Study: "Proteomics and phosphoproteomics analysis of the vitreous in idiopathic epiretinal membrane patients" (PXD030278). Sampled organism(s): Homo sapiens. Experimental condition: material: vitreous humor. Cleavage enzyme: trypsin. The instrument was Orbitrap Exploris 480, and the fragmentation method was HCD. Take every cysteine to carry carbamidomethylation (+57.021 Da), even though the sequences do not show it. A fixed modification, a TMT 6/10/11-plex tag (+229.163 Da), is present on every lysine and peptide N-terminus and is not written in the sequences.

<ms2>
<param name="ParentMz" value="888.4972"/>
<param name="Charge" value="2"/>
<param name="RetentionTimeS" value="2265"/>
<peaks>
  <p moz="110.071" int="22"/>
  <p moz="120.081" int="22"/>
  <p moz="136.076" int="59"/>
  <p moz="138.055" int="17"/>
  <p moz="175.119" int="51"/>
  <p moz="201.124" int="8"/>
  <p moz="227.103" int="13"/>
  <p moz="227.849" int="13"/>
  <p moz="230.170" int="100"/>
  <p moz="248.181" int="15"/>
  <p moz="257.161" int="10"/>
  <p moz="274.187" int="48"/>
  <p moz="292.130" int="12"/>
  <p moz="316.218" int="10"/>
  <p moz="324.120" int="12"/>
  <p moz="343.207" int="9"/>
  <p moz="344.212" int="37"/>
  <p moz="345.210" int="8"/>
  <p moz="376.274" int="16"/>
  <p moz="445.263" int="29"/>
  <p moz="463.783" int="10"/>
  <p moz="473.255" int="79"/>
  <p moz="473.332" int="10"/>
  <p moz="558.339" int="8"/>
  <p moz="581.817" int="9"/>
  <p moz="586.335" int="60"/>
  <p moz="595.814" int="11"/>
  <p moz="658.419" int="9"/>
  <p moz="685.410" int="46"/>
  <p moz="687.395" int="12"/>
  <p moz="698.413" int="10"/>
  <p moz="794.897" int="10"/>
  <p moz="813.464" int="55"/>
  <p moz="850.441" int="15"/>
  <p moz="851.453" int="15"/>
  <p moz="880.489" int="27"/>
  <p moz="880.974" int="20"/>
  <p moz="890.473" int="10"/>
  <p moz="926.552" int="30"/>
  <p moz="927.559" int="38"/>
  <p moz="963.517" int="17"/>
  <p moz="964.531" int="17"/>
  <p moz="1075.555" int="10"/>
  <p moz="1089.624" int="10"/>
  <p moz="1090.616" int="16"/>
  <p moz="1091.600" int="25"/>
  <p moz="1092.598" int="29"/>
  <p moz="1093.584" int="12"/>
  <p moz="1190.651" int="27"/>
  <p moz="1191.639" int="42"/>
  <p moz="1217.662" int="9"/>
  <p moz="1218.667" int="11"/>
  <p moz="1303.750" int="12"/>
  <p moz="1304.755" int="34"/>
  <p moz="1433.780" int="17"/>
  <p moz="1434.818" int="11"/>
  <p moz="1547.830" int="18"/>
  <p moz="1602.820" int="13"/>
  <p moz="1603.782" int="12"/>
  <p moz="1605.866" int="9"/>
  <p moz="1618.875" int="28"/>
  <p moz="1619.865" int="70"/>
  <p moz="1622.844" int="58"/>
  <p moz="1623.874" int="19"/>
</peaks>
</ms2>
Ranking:
1. NELVQLYQVGEVR - 99%
Molecular formula: C76[13C]4H131N20[15N]O24
Theoretical neutral mass: 1774.9780 Da
Share of listed intensity explained: 52%
Cleavages seen: 10 of 12
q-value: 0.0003
Residues the ladder does not order: V9-E11
Ion assignments:
m/z 175.119: y1+
m/z 274.187: y2+
m/z 850.441: y7+
m/z 963.517: y8+
m/z 1091.600: y9+
m/z 1190.651: y10+
m/z 1303.750: y11+
m/z 344.212: b1+
m/z 473.255: b2+
m/z 586.335: b3+
m/z 685.410: b4+
m/z 813.464: b5+
m/z 926.552: b6+
m/z 1089.624: b7+
m/z 1217.662: b8+
m/z 257.161: y2-NH3+
m/z 316.218: a1+
m/z 445.263: a2+
m/z 558.339: a3+
m/z 292.130: YQ internal
m/z 136.076: Imm-Y
m/z 230.170: intact tag
m/z 1092.598: y9+ isotope
m/z 1218.667: b8+ isotope